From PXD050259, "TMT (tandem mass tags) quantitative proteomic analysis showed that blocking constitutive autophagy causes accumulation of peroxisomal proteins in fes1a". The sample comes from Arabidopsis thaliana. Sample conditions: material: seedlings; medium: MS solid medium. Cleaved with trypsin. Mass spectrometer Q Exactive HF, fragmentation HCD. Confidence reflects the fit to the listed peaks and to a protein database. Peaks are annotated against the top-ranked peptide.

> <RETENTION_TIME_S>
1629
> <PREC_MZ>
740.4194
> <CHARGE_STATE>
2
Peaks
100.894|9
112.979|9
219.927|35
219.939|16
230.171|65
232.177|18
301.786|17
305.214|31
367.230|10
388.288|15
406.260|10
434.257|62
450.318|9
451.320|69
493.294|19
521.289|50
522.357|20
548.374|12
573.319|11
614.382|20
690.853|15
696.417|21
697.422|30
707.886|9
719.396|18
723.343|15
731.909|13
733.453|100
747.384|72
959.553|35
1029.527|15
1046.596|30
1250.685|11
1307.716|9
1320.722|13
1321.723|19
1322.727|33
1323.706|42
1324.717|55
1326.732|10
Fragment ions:
451.320,y1 +K(tmtpro)
522.357,y2 +A
733.453,y4 +PN
367.230,y4++
959.553,y6 +PE
434.257,b1 +(tmtpro)-E
521.289,b2 +S
747.384,b4 +PE
1029.527,b7 +PNA
406.260,a1
493.294,a2
731.909,precursor-NH3++
305.214,whole tag
Top hit: (tmtpro)-ESPEPNAK(tmtpro) (0.95)
Modifications: a TMTpro tag on the N-terminus and a TMTpro tag on K8 | Formula: C52[13C]14H108N12[15N]4O21 | Precursor error: +1.1 ppm | Measured neutral mass: 1478.824 Da | Residues whose order the peaks leave open: P3-E4, P5-N6